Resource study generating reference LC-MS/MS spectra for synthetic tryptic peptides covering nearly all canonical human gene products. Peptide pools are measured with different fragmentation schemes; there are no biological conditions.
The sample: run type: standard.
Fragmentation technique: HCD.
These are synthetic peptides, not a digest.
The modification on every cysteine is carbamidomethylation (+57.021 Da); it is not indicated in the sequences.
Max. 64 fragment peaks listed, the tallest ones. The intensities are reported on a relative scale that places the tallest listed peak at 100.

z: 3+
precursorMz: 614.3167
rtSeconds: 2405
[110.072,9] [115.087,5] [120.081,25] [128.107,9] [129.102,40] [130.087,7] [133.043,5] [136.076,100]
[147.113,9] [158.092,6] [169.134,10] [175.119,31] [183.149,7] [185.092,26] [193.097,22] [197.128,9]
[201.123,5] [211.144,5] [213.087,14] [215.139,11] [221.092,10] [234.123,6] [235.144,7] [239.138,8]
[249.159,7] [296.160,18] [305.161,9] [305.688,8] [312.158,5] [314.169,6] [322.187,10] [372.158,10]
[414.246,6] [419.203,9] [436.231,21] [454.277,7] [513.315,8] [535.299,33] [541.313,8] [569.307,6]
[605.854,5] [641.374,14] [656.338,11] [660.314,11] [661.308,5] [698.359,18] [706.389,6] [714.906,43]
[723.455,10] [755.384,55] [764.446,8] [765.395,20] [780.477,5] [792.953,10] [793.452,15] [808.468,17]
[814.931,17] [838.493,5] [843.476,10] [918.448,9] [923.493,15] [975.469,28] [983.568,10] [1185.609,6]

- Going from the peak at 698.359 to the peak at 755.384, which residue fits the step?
  Measured gap 57.025 versus residue mass 57.021: a match to glycine (G).

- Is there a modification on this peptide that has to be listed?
  No modification to report.

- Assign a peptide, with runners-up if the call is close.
  DPVTRSPLGYGYVNFR
ID confidence: almost certain, 99%
Competing matches: none in contention

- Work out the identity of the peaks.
  imm(Y) (136.076), y_6 (755.384), y_4 (535.299), y_1 (175.119), y_8 (975.469), a_2 (185.092), imm(F) (120.081), GY-CO internal (193.097), y_3 (436.231), y_13++ (765.395), y_5 (698.359), y_14++ (814.931), b_9 (923.493), b_2 (213.087), b_6 (656.338), GY internal (221.092), y_2 (322.187), PV-CO internal (169.134), y_7 (918.448), y_3-NH3 (419.203), PV internal (197.128), y_2-NH3 (305.161), a_5 (541.313), PL-CO internal (183.149), PVTR internal (454.277), y_1-NH3 (158.092), y_10 (1185.609), b_5 (569.307), PL internal (211.144), b_3 (312.158), VT internal (201.123)

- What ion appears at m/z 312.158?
  It is b_3 at m/z 312.158: the first 3 residues (DPV), charge 1+.